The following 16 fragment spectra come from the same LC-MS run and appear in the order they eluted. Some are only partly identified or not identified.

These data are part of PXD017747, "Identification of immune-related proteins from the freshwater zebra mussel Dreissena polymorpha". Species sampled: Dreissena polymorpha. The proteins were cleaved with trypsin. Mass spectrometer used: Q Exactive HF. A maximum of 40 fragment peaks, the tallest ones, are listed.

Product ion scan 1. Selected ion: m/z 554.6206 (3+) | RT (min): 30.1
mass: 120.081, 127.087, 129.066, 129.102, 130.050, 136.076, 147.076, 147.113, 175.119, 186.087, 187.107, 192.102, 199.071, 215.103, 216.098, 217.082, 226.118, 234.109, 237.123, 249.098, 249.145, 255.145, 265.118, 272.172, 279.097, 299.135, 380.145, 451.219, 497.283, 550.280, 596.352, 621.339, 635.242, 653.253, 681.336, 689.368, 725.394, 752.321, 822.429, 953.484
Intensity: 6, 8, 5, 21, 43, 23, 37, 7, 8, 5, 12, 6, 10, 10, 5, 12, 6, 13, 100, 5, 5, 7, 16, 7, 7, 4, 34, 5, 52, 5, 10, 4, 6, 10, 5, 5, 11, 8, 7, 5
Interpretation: TYDVINKHQVGATSQ picked at isotope +1
How sure: 80%
Marked peaks:
129.066 y1-H2O
130.050 y1-NH3
136.076 imm Y
147.076 y1
187.107 DV-CO internal
215.103 DV internal
216.098 y2-H2O
217.082 y2-NH3
234.109 y2
237.123 a2
265.118 b2
279.097 YD internal
380.145 b3
550.280 b9++
953.484 b8-H2O

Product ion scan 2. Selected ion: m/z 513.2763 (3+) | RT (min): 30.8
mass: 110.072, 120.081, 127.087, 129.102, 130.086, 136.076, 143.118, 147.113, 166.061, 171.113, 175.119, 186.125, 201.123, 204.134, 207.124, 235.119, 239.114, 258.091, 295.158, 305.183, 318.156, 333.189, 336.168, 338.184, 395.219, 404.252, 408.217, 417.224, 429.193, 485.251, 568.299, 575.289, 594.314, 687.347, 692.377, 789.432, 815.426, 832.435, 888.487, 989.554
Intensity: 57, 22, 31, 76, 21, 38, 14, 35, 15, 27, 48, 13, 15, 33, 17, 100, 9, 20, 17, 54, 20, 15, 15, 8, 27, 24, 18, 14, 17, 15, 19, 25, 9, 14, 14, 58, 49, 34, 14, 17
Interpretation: unknown

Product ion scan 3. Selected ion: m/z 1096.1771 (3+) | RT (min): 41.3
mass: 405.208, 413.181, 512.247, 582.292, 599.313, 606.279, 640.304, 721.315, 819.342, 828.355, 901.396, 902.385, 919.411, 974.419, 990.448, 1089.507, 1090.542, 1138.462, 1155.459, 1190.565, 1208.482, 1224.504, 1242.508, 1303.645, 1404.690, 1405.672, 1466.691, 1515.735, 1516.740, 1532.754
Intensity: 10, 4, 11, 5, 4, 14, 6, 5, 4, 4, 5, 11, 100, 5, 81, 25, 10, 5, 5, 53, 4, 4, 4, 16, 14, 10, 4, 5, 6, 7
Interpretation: QIKDNPDDDNSPSNNVQTITVAPTDNSSGNK picked at isotope +1
How sure: 85%
Marked peaks:
405.208 y4
512.247 PSNNV internal
582.292 b5-NH3
599.313 b5
606.279 y6
640.304 PSNNVQ internal
721.315 y7
819.342 b15-NH3++
901.396 y9-H2O
902.385 y9-NH3
919.411 y9
990.448 y10
1089.507 y11
1138.462 b10-NH3
1190.565 y12
1224.504 b11-H2O
1242.508 b11
1303.645 y13
1404.690 y14
1515.735 y15-NH3
1516.740 y15-NH3 isotope
1532.754 y15

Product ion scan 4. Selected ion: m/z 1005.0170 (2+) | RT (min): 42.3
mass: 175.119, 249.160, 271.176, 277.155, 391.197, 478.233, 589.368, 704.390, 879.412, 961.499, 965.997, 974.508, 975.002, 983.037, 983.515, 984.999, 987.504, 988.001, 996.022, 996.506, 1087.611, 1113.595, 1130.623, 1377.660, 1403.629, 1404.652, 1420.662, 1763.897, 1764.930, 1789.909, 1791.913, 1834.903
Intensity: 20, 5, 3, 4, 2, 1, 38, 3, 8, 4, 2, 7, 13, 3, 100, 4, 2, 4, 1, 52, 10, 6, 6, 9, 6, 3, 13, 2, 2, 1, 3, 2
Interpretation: LYNSMNRPGTK[+43.0058]DSTLIR
How sure: 40%
Marked peaks:
175.119 y1
249.160 a2
271.176 y2-NH3
277.155 b2
391.197 b3
478.233 b4
589.368 y5
704.390 y6
879.412 b7
996.022 precursor-H2O++
996.506 precursor-NH3++
1113.595 y10-NH3
1130.623 y10
1403.629 b12-NH3
1420.662 b12
1834.903 b16

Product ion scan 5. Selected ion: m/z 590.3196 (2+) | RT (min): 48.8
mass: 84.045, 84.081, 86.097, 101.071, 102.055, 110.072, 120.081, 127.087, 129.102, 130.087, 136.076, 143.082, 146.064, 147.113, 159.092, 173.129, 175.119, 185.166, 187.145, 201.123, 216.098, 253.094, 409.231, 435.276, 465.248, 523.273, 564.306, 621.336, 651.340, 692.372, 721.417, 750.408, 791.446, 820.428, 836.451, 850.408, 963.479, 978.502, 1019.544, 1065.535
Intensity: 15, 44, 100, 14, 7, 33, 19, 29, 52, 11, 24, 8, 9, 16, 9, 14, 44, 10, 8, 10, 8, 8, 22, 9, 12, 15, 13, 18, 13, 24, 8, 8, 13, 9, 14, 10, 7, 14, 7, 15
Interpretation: ISGTQAGELFR picked at isotope +1
How sure: 90%
Marked peaks:
84.045 imm E-H2O
86.097 imm L/I
101.071 imm Q
102.055 imm E
120.081 imm F
173.129 a2
175.119 y1
201.123 b2
435.276 y3
564.306 y4
621.336 y5
692.372 y6
820.428 y7
978.502 y9
1065.535 y10

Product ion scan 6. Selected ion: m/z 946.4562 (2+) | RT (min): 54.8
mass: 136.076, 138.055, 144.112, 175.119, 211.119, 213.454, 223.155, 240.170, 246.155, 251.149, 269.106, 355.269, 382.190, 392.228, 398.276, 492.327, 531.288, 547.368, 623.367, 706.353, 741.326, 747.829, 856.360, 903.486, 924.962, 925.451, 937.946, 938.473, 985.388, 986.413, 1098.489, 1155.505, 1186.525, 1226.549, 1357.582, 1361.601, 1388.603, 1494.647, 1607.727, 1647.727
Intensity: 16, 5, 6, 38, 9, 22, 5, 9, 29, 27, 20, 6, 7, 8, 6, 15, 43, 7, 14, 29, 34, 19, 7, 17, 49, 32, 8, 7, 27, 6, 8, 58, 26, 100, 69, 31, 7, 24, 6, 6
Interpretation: K[+43.0058]LLHMAGIEDC[+57.0215]YTAAR
How sure: 75%
Other possibilities: [+43.0058]-KLLHMAGIEDC[+57.0215]YTAAR [15%]
Positional isomers that this scan does not fully resolve.
Marked peaks (first sequence):
136.076 imm Y
144.112 a1
175.119 y1
223.155 LH-CO internal
246.155 y2
251.149 LH internal
269.106 HM internal
382.190 LHM internal
398.276 b3
741.326 y6
747.829 y13++
856.360 y7
937.946 precursor-NH3++
985.388 y8
1098.489 y9
1155.505 y10
1226.549 y11
1357.582 y12
1494.647 y13
1607.727 y14

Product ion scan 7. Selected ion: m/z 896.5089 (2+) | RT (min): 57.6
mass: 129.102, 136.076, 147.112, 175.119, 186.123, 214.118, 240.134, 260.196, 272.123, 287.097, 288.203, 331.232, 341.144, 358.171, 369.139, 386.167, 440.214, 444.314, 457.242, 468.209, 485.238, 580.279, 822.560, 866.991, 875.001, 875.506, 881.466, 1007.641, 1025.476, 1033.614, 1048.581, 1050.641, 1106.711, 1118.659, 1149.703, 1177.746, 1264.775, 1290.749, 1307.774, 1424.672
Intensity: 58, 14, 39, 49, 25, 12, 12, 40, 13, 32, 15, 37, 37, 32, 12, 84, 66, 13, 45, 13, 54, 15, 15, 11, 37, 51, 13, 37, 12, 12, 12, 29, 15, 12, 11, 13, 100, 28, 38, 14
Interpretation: no confident match

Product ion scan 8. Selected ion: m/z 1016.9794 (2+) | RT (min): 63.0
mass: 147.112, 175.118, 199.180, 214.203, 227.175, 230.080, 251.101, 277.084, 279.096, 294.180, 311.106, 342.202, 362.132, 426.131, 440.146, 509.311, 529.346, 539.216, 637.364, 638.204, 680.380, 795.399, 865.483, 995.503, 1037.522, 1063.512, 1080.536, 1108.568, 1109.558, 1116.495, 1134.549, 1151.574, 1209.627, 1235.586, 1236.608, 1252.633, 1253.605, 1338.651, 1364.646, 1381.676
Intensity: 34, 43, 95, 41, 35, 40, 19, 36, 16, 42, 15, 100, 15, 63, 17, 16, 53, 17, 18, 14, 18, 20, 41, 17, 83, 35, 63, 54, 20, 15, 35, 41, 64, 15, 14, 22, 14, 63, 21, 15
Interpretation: LIDYM[+15.9949]ETAGDIDQSK[+43.0058]FK
How sure: 45%
Marked peaks:
147.112 y1
199.180 a2
227.175 b2
251.101 DY-CO internal
277.084 M[+15.9949]E internal
279.096 DY internal
294.180 y2
311.106 YM[+15.9949] internal
342.202 b3
426.131 DYM[+15.9949] internal
440.146 YM[+15.9949]E internal
539.216 IDYM[+15.9949] internal
680.380 y5
795.399 y6
1063.512 y9-NH3
1080.536 y9
1134.549 y10-NH3
1151.574 y10
1235.586 y11-NH3
1252.633 y11
1364.646 y12-NH3
1381.676 y12

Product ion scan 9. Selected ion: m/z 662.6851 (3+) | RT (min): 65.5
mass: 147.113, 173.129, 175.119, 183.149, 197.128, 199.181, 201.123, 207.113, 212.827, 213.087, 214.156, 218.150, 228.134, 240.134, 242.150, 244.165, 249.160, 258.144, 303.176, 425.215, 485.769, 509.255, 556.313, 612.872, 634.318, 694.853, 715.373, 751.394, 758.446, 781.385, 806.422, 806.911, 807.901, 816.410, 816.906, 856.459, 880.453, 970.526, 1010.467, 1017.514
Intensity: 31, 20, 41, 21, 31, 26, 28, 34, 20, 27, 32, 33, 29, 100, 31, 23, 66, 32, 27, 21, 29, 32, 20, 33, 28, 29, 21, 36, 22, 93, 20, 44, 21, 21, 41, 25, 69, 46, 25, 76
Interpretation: M[+15.9949]GVQILIEDPDQLDKVR picked at isotope +1
How sure: 35%
Marked peaks:
175.119 y1
240.134 b3-CH4SO
485.769 y8++
758.446 y6
856.459 y7-NH3
970.526 y8

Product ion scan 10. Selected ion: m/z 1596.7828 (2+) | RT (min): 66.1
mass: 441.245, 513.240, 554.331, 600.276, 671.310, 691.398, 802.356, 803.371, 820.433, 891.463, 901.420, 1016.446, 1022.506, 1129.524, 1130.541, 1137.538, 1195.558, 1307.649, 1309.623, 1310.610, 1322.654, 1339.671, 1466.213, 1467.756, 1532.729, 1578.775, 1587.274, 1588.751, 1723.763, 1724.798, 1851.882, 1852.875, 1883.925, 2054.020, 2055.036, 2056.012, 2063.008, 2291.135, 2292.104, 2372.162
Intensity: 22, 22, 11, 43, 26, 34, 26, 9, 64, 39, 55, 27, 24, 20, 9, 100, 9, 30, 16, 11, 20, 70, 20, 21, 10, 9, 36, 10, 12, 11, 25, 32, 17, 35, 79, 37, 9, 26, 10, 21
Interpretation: LAQQLHEAMDGLGTEEKPIIDVMASHDNK picked at isotope +2
How sure: 99%
Marked peaks:
441.245 b4
513.240 y4
554.331 b5
600.276 y5
671.310 y6
691.398 b6
802.356 y7
820.433 b7
891.463 b8
901.420 y8
1016.446 y9
1022.506 b9
1129.524 y10
1137.538 b10
1307.649 b12
1310.610 y24-NH3++
1322.654 y12-NH3
1339.671 y12
1467.756 y13
1578.775 y14-H2O
1587.274 precursor-NH3++
1723.763 b16
1851.882 b17
1852.875 b17 isotope
1883.925 y17
2054.020 y19
2055.036 y19 isotope
2372.162 b22-NH3

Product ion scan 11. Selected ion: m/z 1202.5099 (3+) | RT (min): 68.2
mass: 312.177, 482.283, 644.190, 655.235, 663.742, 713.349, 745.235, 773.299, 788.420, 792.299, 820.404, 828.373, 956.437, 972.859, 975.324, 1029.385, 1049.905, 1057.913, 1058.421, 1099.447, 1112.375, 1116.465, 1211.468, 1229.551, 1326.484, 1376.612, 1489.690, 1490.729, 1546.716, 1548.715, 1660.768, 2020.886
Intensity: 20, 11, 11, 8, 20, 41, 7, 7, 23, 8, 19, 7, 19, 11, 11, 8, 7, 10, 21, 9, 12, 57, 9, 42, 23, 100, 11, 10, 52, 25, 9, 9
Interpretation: C[+57.0215]ADC[+57.0215]HTTEHVDWASC[+57.0215]NLGIFLC[+57.0215]QDC[+57.0215]AGIHR picked at isotope +2
How sure: 99%
Marked peaks:
312.177 y2
482.283 y4
644.190 b5
663.742 b11++
713.349 y6
745.235 b6
792.299 b13++
828.373 y7
956.437 y8
972.859 b16++
975.324 b8
1029.385 b17++
1057.913 b18++
1058.421 b18++ isotope
1099.447 y9-NH3
1112.375 b9
1116.465 y9
1211.468 b10
1229.551 y10
1326.484 b11
1376.612 y11
1489.690 y12
1546.716 y13
2020.886 y17

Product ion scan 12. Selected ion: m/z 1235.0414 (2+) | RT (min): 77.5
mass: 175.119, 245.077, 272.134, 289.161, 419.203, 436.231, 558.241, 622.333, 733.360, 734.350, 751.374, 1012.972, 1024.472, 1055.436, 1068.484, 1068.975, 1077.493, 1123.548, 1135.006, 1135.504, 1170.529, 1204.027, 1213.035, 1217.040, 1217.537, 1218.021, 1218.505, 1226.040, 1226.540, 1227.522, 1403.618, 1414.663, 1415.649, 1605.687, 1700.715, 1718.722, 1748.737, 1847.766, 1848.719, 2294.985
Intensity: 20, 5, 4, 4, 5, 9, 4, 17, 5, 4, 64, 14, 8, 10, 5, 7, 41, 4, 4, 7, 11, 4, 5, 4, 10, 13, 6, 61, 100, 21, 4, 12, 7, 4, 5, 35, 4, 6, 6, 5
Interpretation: none found

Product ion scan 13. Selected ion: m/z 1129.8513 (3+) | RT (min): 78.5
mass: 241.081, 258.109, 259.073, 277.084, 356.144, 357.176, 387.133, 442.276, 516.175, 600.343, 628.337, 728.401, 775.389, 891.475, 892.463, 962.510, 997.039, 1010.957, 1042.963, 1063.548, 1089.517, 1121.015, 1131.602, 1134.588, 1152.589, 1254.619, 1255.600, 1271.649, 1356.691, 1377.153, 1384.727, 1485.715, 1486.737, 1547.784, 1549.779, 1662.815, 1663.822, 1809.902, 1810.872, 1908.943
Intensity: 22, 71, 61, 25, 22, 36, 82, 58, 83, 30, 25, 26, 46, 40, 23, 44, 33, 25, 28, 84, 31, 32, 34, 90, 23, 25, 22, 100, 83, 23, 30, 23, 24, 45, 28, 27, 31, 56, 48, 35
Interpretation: EM[+15.9949]QEVDMNQQEVVFDYLHATAYQGTPLGR picked at isotope +2
How sure: 50%
Other possibilities: EM[+15.9949]QEVDMN[+0.9840]QQEVVFDYLHATAYQGTPLGR picked at isotope +1 [30%]; EM[+15.9949]QEVDMNQ[+0.9840]QEVVFDYLHATAYQGTPLGR picked at isotope +1 [5%]; EM[+15.9949]QEVDMNQQ[+0.9840]EVVFDYLHATAYQGTPLGR picked at isotope +1 [5%]
The 1 Da shift has two readings: isotope or deamidation.
Marked peaks (first sequence):
258.109 QE internal
259.073 b2-H2O
277.084 b2
357.176 QEV internal
387.133 b3-H2O
442.276 y4
516.175 b4-H2O
600.343 y6
728.401 y7
891.475 y8
962.510 y9
1063.548 y10
1134.588 y11
1254.619 y12-NH3
1271.649 y12
1377.153 y24++
1384.727 y13
1547.784 y14
1662.815 y15
1663.822 y15 isotope
1809.902 y16
1908.943 y17

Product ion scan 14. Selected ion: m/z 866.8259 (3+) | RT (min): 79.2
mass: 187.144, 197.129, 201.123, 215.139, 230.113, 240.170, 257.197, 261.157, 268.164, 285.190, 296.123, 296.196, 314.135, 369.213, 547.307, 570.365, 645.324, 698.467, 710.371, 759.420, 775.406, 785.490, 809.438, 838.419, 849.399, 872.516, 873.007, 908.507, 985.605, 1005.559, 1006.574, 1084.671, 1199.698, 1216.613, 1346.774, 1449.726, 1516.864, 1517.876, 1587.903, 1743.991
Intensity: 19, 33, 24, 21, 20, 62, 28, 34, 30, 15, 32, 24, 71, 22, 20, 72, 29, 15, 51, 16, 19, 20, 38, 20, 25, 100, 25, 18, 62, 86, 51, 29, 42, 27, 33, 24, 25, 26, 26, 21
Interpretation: K[+43.0058]LTQQNVGVAGLFDVLSSKPVLNK
How sure: 65%
Other possibilities: [+43.0058]-KLTQQNVGVAGLFDVLSSKPVLNK [25%]
Positional isomers that this scan does not fully resolve.
Marked peaks (first sequence):
187.144 LT-CO internal
197.129 PV internal
201.123 LS internal
215.139 LT internal
230.113 TQ internal
257.197 a2
261.157 y2
268.164 b2-NH3
285.190 b2
369.213 b3-NH3
570.365 y5
698.467 y6
785.490 y7
872.516 y8
985.605 y9
1084.671 y10
1199.698 y11
1346.774 y12
1516.864 y14
1517.876 y14 isotope
1587.903 y15
1743.991 y17

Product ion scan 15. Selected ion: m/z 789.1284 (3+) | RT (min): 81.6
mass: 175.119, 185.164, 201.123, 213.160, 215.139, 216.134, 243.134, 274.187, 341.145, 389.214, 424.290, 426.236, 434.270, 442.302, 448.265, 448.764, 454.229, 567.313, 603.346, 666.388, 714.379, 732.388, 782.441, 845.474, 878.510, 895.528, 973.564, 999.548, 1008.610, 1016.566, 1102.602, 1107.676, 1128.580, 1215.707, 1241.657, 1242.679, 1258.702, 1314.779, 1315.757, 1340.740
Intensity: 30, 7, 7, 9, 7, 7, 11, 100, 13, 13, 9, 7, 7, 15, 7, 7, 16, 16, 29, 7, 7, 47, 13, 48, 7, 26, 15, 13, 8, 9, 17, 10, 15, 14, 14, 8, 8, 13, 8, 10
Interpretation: ISKLPENLIVLEK[+43.0058]LETLDVR
How sure: 90%
Marked peaks:
175.119 y1
185.164 IV-CO internal
201.123 b2
213.160 IV internal
215.139 TL internal
216.134 SK internal
243.134 LE internal
274.187 y2
341.145 PEN internal
389.214 y3
424.290 b4-H2O
442.302 b4
448.265 b8++
448.764 b8++ isotope
454.229 LPEN internal
567.313 PENLI internal
603.346 y5
714.379 y6-H2O
732.388 y6
782.441 b7
845.474 y7
895.528 b8
999.548 y8-NH3
1008.610 b9
1016.566 y8
1107.676 b10
1128.580 y9-NH3
1258.702 y10
1340.740 y11-NH3

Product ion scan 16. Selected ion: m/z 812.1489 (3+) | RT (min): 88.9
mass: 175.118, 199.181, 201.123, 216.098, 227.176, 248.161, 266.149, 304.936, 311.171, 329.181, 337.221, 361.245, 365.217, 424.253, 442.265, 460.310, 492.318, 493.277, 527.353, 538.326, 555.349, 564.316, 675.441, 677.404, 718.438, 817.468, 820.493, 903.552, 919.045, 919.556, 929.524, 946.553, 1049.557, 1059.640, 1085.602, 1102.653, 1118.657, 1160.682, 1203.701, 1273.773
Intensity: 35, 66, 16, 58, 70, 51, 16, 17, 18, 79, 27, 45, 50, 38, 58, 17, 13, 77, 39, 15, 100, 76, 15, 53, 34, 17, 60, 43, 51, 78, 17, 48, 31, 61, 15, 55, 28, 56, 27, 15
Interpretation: LLSQLPPAVQALTGVDLSK[+43.0058]VLTK
How sure: 90%
Marked peaks:
199.181 a2
201.123 LS internal
216.098 SQ internal
227.176 b2
248.161 y2
266.149 PPA internal
311.171 LSQ-H2O internal
329.181 LSQ internal
361.245 y3
365.217 PPAV internal
424.253 b4-H2O
442.265 b4
460.310 y4
493.277 PPAVQ internal
527.353 a5
538.326 b5-NH3
555.349 b5
564.316 PPAVQA internal
718.438 y6
820.493 b8
919.556 b9
929.524 y8-NH3
946.553 y8
1102.653 y10
1118.657 b11
1203.701 y11